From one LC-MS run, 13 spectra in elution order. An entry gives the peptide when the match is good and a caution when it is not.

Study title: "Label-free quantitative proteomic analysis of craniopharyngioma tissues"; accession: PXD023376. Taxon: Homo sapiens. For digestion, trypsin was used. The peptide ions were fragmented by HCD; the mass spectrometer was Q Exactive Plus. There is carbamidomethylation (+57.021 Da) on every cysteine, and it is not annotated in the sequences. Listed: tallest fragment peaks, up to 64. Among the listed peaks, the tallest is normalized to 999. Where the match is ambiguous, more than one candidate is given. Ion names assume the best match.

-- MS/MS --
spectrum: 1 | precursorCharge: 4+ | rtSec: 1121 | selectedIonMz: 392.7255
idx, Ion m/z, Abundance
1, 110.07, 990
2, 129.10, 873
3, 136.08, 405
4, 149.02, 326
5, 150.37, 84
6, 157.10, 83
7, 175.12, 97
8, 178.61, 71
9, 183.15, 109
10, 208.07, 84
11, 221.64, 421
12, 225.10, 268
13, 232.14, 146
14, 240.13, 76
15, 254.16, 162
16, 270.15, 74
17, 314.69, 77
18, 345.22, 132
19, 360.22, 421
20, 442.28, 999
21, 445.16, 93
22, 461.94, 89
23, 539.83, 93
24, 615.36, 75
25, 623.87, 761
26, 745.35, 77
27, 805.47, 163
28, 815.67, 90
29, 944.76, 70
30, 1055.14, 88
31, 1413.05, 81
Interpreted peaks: y4 = 442.28 | H immonium = 110.07 | y11^2 = 623.87 | y4^2 = 221.64 | int SH = 225.10 | int PR = 254.16 | y2 = 232.14 | y3 = 345.22 | y1 = 175.12 | y12^3 = 461.94 | a2 = 157.10 | y11-17^2 = 615.36
Proposed sequence: PSHPRPPTQKPLGR
Chance of being right: 0.90
Runners-up: none
Calculated mass: 1566.8743 Da

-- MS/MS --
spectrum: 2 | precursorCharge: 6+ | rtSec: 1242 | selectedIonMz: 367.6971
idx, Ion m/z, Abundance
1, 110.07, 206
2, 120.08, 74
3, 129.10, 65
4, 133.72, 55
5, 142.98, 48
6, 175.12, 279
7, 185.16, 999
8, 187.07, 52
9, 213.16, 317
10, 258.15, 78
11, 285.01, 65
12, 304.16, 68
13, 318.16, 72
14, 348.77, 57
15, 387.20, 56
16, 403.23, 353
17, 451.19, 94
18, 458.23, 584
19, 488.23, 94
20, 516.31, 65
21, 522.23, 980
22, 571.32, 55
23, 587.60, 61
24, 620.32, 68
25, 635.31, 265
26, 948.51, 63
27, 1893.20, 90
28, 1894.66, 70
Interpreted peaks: a2 = 185.16 | y4 = 522.23 | y4-64 = 458.23 | b2 = 213.16 | y1 = 175.12 | y5 = 635.31 | y5^2 = 318.16 | y2 = 304.16 | y16^3 = 620.32 | y5-64 = 571.32
Proposed sequence: VIEEQLEPAVEKISIM(ox)AER via the M+1 peak
Chance of being right: 0.80
Runners-up: VIEEQ(deam)LEPAVEKISIM(ox)AER [0.10]
Deamidation and a 13C precursor both add about 1 Da.

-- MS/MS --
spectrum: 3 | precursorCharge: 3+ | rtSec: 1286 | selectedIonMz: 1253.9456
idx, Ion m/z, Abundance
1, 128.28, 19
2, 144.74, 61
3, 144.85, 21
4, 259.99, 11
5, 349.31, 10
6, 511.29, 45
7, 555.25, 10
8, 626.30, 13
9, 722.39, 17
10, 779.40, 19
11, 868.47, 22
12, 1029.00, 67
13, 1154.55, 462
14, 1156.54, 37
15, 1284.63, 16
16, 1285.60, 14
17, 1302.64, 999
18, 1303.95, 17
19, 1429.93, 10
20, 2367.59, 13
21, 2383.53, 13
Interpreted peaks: -
Proposed sequence: no reliable match

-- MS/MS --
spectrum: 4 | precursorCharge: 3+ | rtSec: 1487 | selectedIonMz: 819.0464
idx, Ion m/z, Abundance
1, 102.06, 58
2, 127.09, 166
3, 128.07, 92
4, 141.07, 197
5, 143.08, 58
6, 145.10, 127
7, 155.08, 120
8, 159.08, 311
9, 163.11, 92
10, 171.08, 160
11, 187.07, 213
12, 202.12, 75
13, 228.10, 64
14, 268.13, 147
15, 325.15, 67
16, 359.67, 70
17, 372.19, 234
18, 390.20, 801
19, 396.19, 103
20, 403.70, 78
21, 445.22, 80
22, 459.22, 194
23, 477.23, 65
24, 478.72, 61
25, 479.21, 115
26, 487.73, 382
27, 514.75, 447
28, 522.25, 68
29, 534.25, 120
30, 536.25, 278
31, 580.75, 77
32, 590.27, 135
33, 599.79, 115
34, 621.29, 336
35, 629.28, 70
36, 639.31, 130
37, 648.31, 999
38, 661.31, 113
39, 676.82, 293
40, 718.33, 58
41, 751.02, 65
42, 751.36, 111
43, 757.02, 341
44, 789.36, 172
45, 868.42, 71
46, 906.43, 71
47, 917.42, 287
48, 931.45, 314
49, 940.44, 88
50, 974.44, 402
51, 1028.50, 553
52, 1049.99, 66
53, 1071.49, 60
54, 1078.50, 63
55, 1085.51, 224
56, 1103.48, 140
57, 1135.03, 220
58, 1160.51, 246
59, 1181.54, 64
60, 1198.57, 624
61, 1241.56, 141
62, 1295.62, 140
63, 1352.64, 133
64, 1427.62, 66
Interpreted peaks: y14^2 = 648.31 | y13 = 1198.57 | y11 = 1028.50 | y11^2 = 514.75 | y25^3 = 757.02 | a2 = 159.08 | y15^2 = 676.82 | b13 = 1160.51 | int INGS = 372.19 | y12 = 1085.51 | y25^2 = 1135.03 | b2 = 187.07 | int GP-28 = 127.09 | int P(ox)G = 171.08 | int P(ox)GP = 268.13 | b12 = 1103.48 | y14 = 1295.62 | int P(ox)GPQGH = 590.27 | y15 = 1352.64 | y14-18^2 = 639.31 | y12-18^2 = 534.25 | int GP = 155.08 | b11-18^2 = 479.21 | y13^2 = 599.79 | int P(ox)GPQ = 396.19 | b13^2 = 580.75 | b14^2 = 629.28 | int GPP(ox)G = 325.15 | b16 = 1427.62 | y23^2 = 1049.99 | int P(ox)GG = 228.10 | y13-17 = 1181.54 | y24^2 = 1078.50 | E immonium = 102.06 | int P(ox)G-28 = 143.08
Proposed sequence: GEP(ox)GPQGHAGAQGPP(ox)GP(ox)P(ox)GINGSP(ox)GGK
Chance of being right: 0.40
Runners-up: none

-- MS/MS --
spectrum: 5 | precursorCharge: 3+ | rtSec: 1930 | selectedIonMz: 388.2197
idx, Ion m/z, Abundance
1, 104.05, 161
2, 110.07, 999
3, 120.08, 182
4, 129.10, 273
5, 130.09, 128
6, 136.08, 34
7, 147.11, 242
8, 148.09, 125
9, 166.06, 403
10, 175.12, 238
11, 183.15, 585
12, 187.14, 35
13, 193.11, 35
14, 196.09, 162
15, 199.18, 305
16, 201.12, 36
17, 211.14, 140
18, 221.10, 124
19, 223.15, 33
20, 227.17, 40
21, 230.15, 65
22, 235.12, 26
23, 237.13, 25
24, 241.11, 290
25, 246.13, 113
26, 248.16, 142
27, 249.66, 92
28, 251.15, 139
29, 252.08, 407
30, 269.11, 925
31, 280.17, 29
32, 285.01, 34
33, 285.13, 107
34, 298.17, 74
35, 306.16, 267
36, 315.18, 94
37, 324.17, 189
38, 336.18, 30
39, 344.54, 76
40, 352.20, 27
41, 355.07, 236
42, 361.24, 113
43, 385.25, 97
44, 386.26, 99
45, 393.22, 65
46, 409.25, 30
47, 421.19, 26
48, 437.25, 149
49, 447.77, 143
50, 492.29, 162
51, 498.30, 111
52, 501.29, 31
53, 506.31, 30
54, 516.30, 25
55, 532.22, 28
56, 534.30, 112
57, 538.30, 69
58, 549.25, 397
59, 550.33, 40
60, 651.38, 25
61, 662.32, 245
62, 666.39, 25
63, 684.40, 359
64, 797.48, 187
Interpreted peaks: H immonium = 110.07 | b2 = 269.11 | int PL-28 = 183.15 | y6 = 684.40 | a2 = 241.11 | y1-18 = 129.10 | y1 = 147.11 | b6-18^2 = 324.17 | y7 = 797.48 | M immonium = 104.05 | int LSVH = 437.25 | y8^2 = 447.77 | y2 = 248.16 | int PL = 211.14 | int HL = 251.15 | y1-17 = 130.09 | y3 = 361.24 | int PLSVH = 534.30 | y4 = 498.30 | y4^2 = 249.66 | y9^3 = 344.54 | int PLS = 298.17 | y2-18 = 230.15 | int LS = 201.12 | int HL-28 = 223.15 | int PLS-18 = 280.17 | int HLT = 352.20 | int HP = 235.12 | y9^2 = 516.30 | int VH = 237.13 | y6-18 = 666.39
Proposed sequence: MHPLSVHLTK
Chance of being right: 0.99
Runners-up: none
Calculated mass: 1161.6328 Da | Specificity: one end was not made by the enzyme

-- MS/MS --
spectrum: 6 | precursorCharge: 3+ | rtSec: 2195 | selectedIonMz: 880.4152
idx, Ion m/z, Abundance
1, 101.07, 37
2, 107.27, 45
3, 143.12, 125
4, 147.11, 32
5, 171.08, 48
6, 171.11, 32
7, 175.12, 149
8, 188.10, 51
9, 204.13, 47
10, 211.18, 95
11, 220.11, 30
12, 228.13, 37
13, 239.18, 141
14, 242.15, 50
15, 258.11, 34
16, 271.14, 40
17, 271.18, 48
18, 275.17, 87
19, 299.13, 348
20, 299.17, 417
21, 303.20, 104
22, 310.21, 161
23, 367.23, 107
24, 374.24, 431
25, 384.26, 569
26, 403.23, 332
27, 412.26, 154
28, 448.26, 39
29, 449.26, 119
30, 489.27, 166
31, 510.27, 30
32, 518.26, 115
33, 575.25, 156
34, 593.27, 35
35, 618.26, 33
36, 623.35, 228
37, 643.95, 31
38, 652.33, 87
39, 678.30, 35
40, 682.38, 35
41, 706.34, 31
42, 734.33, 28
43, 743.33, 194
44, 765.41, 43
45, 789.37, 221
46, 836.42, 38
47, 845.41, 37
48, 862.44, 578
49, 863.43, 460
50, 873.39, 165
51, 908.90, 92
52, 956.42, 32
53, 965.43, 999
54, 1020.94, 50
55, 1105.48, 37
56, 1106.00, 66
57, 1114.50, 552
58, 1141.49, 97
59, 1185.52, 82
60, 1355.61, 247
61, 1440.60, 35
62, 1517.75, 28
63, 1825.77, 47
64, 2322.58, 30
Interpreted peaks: y21^2 = 965.43 | b10-18 = 862.44 | a5 = 384.26 | y24^2 = 1114.50 | b10-17 = 863.43 | b4 = 299.17 | int P(ox)GQ = 299.13 | y5 = 403.23 | y15 = 1355.61 | y9 = 789.37 | int P(ox)GPP(ox)GH = 575.25 | b5 = 412.26 | a2 = 143.12 | y6 = 518.26 | y20^2 = 908.90 | y3 = 275.17 | y22-17^2 = 1020.94 | b3 = 242.15 | int P(ox)G = 171.08 | a4 = 271.18 | y2 = 204.13 | y24-18^2 = 1105.48 | Q immonium = 101.07 | y13^2 = 593.27 | y15^2 = 678.30 | y1 = 147.11 | b2 = 171.11 | y21-18^2 = 956.42
Proposed sequence: GLAGLP(ox)GQP(ox)GPP(ox)GHP(ox)GPP(ox)GEP(ox)GTDGAAGK
Chance of being right: 0.65
Runners-up: none

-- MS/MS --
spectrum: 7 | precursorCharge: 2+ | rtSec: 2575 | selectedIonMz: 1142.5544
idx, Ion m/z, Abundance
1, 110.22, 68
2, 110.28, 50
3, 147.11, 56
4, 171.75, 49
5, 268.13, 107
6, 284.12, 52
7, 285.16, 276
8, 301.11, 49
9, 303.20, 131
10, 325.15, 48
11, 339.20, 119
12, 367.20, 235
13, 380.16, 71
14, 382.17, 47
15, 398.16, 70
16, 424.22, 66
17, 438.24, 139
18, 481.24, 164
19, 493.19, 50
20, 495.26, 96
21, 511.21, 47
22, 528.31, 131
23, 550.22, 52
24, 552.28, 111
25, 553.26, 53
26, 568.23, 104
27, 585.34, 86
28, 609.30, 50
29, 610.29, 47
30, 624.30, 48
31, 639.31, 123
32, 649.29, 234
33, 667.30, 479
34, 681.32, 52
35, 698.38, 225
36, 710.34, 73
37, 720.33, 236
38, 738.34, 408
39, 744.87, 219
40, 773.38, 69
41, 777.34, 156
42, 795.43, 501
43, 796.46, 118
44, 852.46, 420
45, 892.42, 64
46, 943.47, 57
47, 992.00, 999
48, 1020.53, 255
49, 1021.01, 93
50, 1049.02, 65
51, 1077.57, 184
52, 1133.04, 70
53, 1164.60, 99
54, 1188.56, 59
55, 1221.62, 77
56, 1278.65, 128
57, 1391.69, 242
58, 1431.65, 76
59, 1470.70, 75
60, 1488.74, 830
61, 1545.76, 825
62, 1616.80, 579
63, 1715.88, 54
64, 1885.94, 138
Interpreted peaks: -
Proposed sequence: unknown

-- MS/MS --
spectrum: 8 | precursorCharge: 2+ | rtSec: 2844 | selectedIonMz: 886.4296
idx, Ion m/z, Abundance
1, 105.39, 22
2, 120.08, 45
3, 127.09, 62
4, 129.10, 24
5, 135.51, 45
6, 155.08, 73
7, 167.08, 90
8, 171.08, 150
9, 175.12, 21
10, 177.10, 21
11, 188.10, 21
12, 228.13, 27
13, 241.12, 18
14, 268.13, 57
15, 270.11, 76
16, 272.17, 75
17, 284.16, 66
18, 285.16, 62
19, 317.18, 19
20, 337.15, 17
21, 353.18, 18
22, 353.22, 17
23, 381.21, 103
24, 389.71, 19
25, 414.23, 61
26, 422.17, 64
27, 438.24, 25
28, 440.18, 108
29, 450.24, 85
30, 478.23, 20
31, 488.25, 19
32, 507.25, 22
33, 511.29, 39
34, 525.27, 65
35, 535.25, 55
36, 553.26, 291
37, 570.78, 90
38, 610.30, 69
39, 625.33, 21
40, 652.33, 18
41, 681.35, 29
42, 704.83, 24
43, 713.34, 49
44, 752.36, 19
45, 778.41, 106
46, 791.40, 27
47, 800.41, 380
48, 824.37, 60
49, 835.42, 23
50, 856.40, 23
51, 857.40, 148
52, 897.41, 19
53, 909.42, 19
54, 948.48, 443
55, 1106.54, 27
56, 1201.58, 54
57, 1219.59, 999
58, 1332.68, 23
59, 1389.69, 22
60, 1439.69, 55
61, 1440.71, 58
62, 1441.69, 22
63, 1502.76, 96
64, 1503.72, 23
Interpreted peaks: y13 = 1219.59 | y10 = 948.48 | y17^2 = 800.41 | b6 = 553.26 | int P(ox)G = 171.08 | b5 = 440.18 | y8 = 778.41 | int PP(ox)GL = 381.21 | y16 = 1502.76 | b3 = 270.11 | int GP = 155.08 | y13^2 = 610.30 | y3-17 = 284.16 | y11^2 = 525.27 | b5-18 = 422.17 | int GP-28 = 127.09 | y4 = 414.23 | b9 = 824.37 | int GPP(ox) = 268.13 | b6-18 = 535.25 | y13-18 = 1201.58 | y5 = 511.29 | y7 = 681.35 | y12 = 1106.54 | y17-18^2 = 791.40 | y1-18 = 129.10 | y14 = 1332.68 | y9 = 835.42 | y15 = 1389.69 | int PP(ox)GPP(ox) = 478.23
Proposed sequence: DGPP(ox)GLP(ox)GTP(ox)GPP(ox)GPP(ox)GPK
Chance of being right: 0.45
Runners-up: DGPP(ox)GLP(ox)GTP(ox)GPP(ox)GPPGP(ox)K [0.30]
Localization is not certain.

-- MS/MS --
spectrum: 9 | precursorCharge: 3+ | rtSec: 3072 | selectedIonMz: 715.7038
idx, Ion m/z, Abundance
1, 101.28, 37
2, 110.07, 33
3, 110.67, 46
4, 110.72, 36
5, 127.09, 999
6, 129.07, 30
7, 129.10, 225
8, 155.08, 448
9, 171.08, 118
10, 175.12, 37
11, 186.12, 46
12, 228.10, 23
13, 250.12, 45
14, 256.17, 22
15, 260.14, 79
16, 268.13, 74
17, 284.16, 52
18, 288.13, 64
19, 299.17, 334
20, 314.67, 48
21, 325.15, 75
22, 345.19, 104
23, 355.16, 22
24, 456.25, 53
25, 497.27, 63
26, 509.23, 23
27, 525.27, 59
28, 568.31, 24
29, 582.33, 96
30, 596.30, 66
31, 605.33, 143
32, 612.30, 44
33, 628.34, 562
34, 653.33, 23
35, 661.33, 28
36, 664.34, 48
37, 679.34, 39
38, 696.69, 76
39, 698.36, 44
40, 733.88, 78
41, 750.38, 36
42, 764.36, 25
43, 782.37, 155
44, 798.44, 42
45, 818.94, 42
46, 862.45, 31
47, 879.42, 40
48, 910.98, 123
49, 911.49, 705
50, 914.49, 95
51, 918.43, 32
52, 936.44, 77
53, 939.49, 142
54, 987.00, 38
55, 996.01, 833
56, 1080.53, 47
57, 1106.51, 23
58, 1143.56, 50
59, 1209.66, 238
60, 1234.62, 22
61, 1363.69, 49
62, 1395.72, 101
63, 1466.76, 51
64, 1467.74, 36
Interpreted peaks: a2 = 127.09 | y21^2 = 996.01 | y9 = 911.49 | y6 = 628.34 | b2 = 155.08 | int P(ox)GK = 299.17 | y12 = 1209.66 | y12^2 = 605.33 | y20^2 = 939.49 | y19^2 = 910.98 | int P(ox)G = 171.08 | y3 = 345.19 | y14 = 1395.72 | int P(ox)GKP(ox)GI = 582.33 | y15^2 = 733.88 | b11 = 936.44 | y22^3 = 696.69 | b4 = 325.15 | b3 = 268.13 | int P(ox)GPSGL = 525.27 | y9^2 = 456.25 | int P(ox)GI = 284.16 | y15 = 1466.76 | y6^2 = 314.67 | y21^3 = 664.34 | int GK = 186.12 | b3-18 = 250.12 | y14^2 = 698.36 | y8 = 798.44 | y17^2 = 818.94 | b8 = 679.34 | y21-18^2 = 987.00 | y1 = 175.12 | b9 = 750.38 | b11-18 = 918.43 | y18^2 = 862.45 | int AG = 129.07 | b8-18 = 661.33 | b13 = 1106.51 | b6 = 509.23 | int P(ox)GPS = 355.16 | b14 = 1234.62
Proposed sequence: GPP(ox)GPSGLAGEP(ox)GKP(ox)GIP(ox)GLP(ox)GR
Chance of being right: 0.75
Runners-up: none

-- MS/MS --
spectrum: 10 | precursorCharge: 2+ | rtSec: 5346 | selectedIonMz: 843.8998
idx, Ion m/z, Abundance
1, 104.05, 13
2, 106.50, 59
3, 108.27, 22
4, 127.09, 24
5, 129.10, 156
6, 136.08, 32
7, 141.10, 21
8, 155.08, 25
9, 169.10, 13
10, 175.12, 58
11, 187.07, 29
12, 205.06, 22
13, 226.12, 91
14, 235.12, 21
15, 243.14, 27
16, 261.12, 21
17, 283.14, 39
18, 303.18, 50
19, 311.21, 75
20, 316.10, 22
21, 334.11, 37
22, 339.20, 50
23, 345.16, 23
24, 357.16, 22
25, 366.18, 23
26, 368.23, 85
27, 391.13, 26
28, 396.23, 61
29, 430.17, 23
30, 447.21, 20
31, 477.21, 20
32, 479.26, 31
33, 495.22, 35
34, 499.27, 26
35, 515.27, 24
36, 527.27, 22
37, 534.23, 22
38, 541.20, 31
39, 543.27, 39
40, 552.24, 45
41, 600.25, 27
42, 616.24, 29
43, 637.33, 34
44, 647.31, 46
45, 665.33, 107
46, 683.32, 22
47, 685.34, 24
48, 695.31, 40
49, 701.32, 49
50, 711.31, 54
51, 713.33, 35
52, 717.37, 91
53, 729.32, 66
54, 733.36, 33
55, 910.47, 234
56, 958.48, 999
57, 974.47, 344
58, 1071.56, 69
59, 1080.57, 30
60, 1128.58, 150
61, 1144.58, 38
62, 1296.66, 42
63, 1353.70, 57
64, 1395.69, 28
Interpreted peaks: y10 = 958.48 | y12 = 1128.58 | b8-64 = 665.33 | int GPA = 226.12 | y7 = 717.37 | y11 = 1071.56 | b8 = 729.32 | y1 = 175.12 | y15 = 1353.70 | b8-18 = 711.31 | y3 = 303.18 | int PAGI = 339.20 | b7-64 = 552.24 | y14 = 1296.66 | int GPAG = 283.14 | b3 = 334.11 | b6-64 = 495.22 | b6-18 = 541.20 | b2 = 187.07 | b7 = 616.24 | b4 = 391.13 | int GP = 155.08 | int GP-28 = 127.09 | int M(ox)G = 205.06 | b3-18 = 316.10 | int PA-28 = 141.10 | int PA = 169.10 | M immonium = 104.05
Proposed sequence: GEM(ox)GPAGIP(ox)GAP(ox)GLMGAR
Chance of being right: 0.35
Runners-up: none

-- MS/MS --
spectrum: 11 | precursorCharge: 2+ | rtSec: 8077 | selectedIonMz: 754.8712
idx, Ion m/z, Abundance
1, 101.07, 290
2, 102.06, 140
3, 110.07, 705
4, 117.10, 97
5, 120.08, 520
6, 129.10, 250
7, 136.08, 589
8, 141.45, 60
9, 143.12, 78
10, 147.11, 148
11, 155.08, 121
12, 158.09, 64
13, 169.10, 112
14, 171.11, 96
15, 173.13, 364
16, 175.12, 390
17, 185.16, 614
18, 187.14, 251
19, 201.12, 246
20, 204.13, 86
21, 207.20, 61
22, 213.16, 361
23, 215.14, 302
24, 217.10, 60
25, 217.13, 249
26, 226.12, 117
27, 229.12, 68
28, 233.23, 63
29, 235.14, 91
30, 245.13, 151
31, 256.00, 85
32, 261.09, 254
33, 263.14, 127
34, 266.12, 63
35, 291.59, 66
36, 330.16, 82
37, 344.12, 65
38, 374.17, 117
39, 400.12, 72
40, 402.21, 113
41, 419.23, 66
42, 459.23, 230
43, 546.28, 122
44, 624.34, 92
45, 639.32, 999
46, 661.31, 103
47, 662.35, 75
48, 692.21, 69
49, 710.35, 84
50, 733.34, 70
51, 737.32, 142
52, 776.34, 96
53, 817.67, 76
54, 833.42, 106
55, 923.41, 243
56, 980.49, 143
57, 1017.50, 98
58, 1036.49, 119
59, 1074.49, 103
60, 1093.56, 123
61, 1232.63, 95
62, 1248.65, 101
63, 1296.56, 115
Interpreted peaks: a2 = 185.16 | F immonium = 120.08 | b2 = 213.16 | Q immonium = 101.07 | y1-18 = 129.10 | y8 = 923.41 | y1 = 147.11 | E immonium = 102.06 | y5 = 546.28 | y9 = 1036.49 | int IME = 374.17 | y11 = 1296.56 | y6 = 661.31 | y7 = 776.34 | y2 = 204.13
Proposed sequence: VIMELFDN(deam)DQVGK
Chance of being right: 0.98
Runners-up: none
Calculated mass: 1507.7228 Da

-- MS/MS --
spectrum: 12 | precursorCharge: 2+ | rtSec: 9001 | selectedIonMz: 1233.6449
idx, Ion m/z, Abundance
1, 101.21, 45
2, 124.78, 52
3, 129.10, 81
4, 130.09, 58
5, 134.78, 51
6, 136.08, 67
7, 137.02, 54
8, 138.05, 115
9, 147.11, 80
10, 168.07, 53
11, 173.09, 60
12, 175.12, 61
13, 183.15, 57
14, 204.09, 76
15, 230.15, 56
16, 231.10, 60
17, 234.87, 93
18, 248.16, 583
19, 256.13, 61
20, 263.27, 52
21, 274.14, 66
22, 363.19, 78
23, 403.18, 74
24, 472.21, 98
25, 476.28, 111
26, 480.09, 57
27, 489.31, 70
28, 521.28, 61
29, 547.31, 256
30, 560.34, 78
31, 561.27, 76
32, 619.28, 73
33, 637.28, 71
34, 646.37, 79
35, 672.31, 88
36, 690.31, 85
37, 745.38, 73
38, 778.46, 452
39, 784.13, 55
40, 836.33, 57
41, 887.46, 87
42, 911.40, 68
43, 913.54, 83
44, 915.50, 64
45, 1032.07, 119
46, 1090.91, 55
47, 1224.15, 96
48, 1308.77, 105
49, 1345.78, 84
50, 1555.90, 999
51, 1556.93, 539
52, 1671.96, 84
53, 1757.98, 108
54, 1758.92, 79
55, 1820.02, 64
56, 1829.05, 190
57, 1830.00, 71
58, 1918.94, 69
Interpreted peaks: y14 = 1555.90 | y2 = 248.16 | y14^2 = 778.46 | y5 = 547.31 | y19^2 = 1032.07 | y4 = 476.28 | y16 = 1757.98 | b5-18 = 472.21 | prec-18^2 = 1224.15 | b7-18 = 690.31 | y12 = 1345.78 | y9 = 913.54 | y1-18 = 129.10 | y1 = 147.11 | y6 = 646.37 | y3 = 363.19 | b4 = 403.18 | b6-18 = 619.28 | b6 = 637.28 | Y immonium = 136.08 | b3 = 274.14 | b3-18 = 256.13 | int TE = 231.10 | b2 = 173.09 | y1-17 = 130.09 | y2-18 = 230.15
Proposed sequence: TATESFASDPILYRPVAVALDTK via the M+1 peak
Chance of being right: 0.90
Runners-up: none
Calculated mass: 2464.2850 Da

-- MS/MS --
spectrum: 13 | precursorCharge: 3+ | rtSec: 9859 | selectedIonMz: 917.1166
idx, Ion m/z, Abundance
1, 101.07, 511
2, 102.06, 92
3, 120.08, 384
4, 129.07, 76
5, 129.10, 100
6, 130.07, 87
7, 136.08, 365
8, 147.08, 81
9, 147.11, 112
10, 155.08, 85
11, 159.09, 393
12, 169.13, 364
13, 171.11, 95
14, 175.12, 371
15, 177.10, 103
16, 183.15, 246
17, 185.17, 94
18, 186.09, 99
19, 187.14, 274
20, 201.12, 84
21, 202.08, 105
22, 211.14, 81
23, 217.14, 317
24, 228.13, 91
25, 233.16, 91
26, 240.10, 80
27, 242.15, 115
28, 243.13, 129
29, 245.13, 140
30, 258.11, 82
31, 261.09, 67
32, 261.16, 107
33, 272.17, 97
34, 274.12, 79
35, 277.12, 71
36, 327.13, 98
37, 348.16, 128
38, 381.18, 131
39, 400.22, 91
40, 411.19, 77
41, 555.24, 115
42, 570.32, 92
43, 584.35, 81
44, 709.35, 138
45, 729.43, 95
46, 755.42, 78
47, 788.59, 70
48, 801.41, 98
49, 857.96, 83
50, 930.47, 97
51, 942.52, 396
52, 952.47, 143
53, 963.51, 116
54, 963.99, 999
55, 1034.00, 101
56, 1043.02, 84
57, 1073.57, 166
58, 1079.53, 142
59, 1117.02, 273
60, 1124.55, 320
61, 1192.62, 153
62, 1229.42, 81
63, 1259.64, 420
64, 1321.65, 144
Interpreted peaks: y17^2 = 963.99 | Q immonium = 101.07 | y11 = 1259.64 | y9 = 942.52 | W immonium = 159.09 | y1 = 175.12 | Y immonium = 136.08 | y20^2 = 1124.55 | a2 = 217.14 | y10 = 1073.57 | b2 = 245.13 | int PN(deam)NID = 555.24 | int PN(deam)N = 327.13 | y6 = 729.43 | E immonium = 102.06 | y19^2 = 1043.02 | y15^2 = 857.96
Proposed sequence: LMEQYGTPN(deam)NIDIWMGGVSEPLKR
Chance of being right: 0.55
Runners-up: LMEQYGTPNN(deam)IDIWMGGVSEPLKR [0.30]
Localization is not certain.